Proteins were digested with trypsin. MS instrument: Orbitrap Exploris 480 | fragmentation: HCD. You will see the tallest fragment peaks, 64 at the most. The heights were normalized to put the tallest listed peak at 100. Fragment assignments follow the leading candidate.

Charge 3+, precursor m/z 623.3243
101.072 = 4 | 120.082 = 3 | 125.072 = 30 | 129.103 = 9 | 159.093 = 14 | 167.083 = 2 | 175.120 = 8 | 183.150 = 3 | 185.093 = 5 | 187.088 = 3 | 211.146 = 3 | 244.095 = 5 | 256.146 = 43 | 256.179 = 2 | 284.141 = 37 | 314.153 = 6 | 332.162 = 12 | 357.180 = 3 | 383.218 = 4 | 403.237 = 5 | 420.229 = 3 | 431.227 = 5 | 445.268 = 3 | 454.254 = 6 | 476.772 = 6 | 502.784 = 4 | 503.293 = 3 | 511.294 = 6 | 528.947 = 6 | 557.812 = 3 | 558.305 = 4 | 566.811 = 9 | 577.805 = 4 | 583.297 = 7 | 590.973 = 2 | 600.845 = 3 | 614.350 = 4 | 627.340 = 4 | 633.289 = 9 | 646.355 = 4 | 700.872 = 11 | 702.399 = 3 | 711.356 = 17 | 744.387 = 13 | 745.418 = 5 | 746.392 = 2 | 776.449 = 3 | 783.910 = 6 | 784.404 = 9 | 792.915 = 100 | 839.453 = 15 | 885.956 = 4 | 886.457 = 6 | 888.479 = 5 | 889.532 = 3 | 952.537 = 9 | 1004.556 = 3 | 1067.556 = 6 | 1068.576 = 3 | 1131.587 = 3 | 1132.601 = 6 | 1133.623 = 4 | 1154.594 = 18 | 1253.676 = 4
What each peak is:
y14^2	792.915
a2	256.146
b2	284.141
y10	1154.594
y6	711.356
y7	839.453
imm. W	159.093
y13^2	744.387
int. PSF	332.162
y12^2	700.872
int. PSFVSD	633.289
y14-NH3^2	784.404
y8	952.537
y1	175.120
y5	583.297
y4	454.254
y14-H2O^2	783.910
int. PSF-H2O	314.153
y14^3	528.947
y15^2 M+1	886.457
y9	1067.556
y8^2	476.772
int. PS	185.093
y15^2	885.956
y3	383.218
y11^2	627.340
y11	1253.676
y10^2	577.805
imm. Q	101.072
imm. F	120.082
y7^2	420.229
int. PS-H2O	167.083
y15^3	590.973
Rank 1: PWPSFVSDIKQEAAHR
Confidence in the match: 0.99
PTMs: none
Formula: C85H126N24O24
Calculated mass: 1866.9377 Da
Mass error: +7.2 ppm
Share of listed intensity explained: 73%
Cleavages seen: 14 of 15
Observed mass: 1866.951 Da